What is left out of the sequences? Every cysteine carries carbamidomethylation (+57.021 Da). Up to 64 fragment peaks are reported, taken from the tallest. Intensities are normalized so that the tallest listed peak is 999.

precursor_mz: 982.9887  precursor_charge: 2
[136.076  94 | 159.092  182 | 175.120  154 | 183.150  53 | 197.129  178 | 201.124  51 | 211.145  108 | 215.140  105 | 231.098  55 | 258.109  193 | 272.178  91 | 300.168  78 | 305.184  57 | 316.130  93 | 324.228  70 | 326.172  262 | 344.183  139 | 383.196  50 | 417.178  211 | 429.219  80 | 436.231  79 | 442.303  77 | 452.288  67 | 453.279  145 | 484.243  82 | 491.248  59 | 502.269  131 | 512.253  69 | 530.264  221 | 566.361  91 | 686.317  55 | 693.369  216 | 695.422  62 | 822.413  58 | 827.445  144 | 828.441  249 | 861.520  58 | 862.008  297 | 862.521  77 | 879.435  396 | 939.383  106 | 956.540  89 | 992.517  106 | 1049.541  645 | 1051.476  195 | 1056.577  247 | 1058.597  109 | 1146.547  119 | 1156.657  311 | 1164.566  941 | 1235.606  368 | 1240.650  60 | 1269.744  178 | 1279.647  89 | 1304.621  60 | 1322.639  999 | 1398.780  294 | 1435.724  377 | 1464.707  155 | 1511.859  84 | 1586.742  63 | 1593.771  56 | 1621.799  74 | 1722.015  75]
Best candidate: ITEWLSAN(+0.98)GIGEGTVNFR - firm, 99%
Mods: deamidation on N8 | Molecular formula: C87H133N23O29 | Calculated monoisotopic mass: 1963.9640 Da | Matched intensity: 57% | Backbone bonds with an ion: 13 of 17 | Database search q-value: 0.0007 | Taxon: Streptomyces rimosus | Neutral mass: 1963.963 Da | Stretches of unproven order: I1-T2, G13-V15, N16-F17
What each peak is:
[136.076  94 [unassigned] | 159.092  182 [immonium W] | 175.120  154 [y1] | 183.150  53 [unassigned] | 197.129  178 [b2-H2O] | 201.124  51 [int(LS)] | 211.145  108 [unassigned] | 215.140  105 [b2] | 231.098  55 [int(TE)] | 258.109  193 [unassigned] | 272.178  91 [unassigned] | 300.168  78 [unassigned] | 305.184  57 [unassigned] | 316.130  93 [int(EW)] | 324.228  70 [unassigned] | 326.172  262 [b3-H2O] | 344.183  139 [b3] | 383.196  50 [unassigned] | 417.178  211 [int(TEW)] | 429.219  80 [unassigned] | 436.231  79 [y3] | 442.303  77 [unassigned] | 452.288  67 [unassigned] | 453.279  145 [unassigned] | 484.243  82 [unassigned] | 491.248  59 [unassigned] | 502.269  131 [a4] | 512.253  69 [b4-H2O] | 530.264  221 [b4] | 566.361  91 [unassigned] | 686.317  55 [unassigned] | 693.369  216 [y6] | 695.422  62 [unassigned] | 822.413  58 [y7] | 827.445  144 [unassigned] | 828.441  249 [unassigned] | 861.520  58 [unassigned] | 862.008  297 [unassigned] | 862.521  77 [unassigned] | 879.435  396 [y8] | 939.383  106 [unassigned] | 956.540  89 [unassigned] | 992.517  106 [y9] | 1049.541  645 [y10] | 1051.476  195 [unassigned] | 1056.577  247 [unassigned] | 1058.597  109 [unassigned] | 1146.547  119 [unassigned] | 1156.657  311 [unassigned] | 1164.566  941 [y11] | 1235.606  368 [y12] | 1240.650  60 [unassigned] | 1269.744  178 [unassigned] | 1279.647  89 [unassigned] | 1304.621  60 [y13-H2O] | 1322.639  999 [y13] | 1398.780  294 [unassigned] | 1435.724  377 [y14] | 1464.707  155 [unassigned] | 1511.859  84 [unassigned] | 1586.742  63 [unassigned] | 1593.771  56 [unassigned] | 1621.799  74 [y15] | 1722.015  75 [unassigned]]

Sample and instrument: The sample derives from Streptomyces rimosus subsp. rimosus. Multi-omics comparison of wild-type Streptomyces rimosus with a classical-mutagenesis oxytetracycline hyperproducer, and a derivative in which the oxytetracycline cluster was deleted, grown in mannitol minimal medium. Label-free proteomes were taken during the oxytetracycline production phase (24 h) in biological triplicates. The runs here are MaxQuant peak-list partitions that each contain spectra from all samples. Sample details: material: cells. The peptides come from proteins digested with trypsin. The instrument used was Q Exactive HF. Peaks come from MaxQuant's processed lists, in which most multiply charged fragments are given as 1+.